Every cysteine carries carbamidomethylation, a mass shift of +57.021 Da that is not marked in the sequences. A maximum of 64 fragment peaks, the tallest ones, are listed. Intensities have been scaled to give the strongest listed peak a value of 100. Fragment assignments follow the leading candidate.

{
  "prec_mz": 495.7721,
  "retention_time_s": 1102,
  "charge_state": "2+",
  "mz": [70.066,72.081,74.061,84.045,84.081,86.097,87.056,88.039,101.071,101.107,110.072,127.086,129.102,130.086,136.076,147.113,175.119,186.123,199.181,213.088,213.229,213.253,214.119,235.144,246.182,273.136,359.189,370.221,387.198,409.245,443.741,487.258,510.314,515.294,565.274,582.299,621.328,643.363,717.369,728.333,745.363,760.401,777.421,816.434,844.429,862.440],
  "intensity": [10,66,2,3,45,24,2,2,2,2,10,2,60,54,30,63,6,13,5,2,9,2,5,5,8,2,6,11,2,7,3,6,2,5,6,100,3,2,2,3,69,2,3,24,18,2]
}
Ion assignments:
y1 +K 147.113
y2 +V 246.182
y3 +Y 409.245
y5 +PD 621.328
y6 +R 777.421
b2 +NV 214.119
b3 +R 370.221
b5 +PD 582.299
b6 +Y 745.363
b7 +V 844.429
y1-H2O 129.102
y1-NH3 130.086
y6-NH3 760.401
b5-NH3 565.274
b6-NH3 728.333
a1 87.056
a2 186.123
a6 717.369
a7 816.434
parent-NH3(2+) 487.258
PD internal 213.088
P immonium 70.066
V immonium 72.081
K-NH3 immonium 84.081
D immonium 88.039
K immonium 101.107
Y immonium 136.076
Rank 1: NVRPDYVK
Estimated probability: 99%
PTMs: none | Formula: C44H71N13O13 | Monoisotopic mass: 989.5294 Da | Cleavages seen: 5 of 7 | Protein's organism: Dreissena polymorpha | Measured neutral mass: 989.530 Da

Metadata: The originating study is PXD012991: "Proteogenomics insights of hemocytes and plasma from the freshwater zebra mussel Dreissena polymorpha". Species of origin: Dreissena polymorpha. For digestion, trypsin was used. The spectra were recorded on Q Exactive.